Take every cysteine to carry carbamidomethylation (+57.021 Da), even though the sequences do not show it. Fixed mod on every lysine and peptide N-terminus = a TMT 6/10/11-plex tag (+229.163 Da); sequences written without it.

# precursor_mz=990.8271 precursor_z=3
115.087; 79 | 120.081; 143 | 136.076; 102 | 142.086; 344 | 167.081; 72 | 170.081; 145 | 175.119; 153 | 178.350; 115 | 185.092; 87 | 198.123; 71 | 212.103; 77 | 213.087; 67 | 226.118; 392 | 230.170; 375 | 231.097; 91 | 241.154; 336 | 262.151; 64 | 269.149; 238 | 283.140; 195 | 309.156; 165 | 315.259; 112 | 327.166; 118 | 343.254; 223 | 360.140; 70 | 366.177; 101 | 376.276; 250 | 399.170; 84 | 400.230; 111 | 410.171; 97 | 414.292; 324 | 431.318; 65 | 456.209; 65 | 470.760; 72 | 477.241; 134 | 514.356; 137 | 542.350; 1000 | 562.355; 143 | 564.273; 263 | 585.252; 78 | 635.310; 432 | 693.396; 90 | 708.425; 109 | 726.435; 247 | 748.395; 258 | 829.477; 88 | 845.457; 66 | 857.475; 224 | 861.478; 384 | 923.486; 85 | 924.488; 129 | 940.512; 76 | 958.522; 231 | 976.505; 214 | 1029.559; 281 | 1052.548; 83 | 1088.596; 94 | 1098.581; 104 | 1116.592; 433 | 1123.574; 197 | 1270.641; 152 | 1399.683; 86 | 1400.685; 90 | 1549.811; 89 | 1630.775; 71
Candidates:
1. IAQPSMTASPQTEEFFDLIASSQSR, near certain, 99%
Chemical formula: C126[13C]4H205N32[15N]O44S | Monoisotopic mass: 2969.4643 Da | Precursor error: -1.6 ppm | Explained intensity: 72% | Cleavages seen: 19 of 24 | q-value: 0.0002 | Taxon: Homo sapiens | Observed mass: 2969.459 Da | Residues the ladder does not order: P4-S5, P10-E13, S22-Q23
Assigned peaks:
120.081: imm. F
167.081: internal PS-H2O
175.119: y_1
185.092: internal PS
198.123: internal QP-CO
213.087: internal TE-H2O
226.118: internal QP
230.170: intact tag
231.097: internal TE
262.151: y_2
309.156: y_6-H2O++
315.259: a_1
327.166: internal PQT
343.254: b_1
360.140: internal TEE
410.171: internal FFD
414.292: b_2
456.209: internal PQTE
477.241: y_4
514.356: a_3
542.350: b_3
564.273: y_5
585.252: internal PQTEE
635.310: y_6
708.425: b_5-H2O
726.435: b_5
748.395: y_7
829.477: a_6
857.475: b_6
861.478: y_8
940.512: b_7-H2O
958.522: b_7
976.505: y_9
1029.559: b_8
1088.596: a_9
1098.581: b_9-H2O
1116.592: b_9
1123.574: y_10
1270.641: y_11
1399.683: y_12
1400.685: y_12 isotope

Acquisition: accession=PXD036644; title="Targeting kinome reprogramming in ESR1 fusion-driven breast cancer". Species in the dataset: Homo sapiens and Mus musculus. Conditions of this sample: material: patient-derived xenograft tumor; clinical group: ER-positive breast cancer; fraction: 05. Digestion of the proteins employed trypsin. Fragmentation by HCD; spectra measured on LTQ Orbitrap.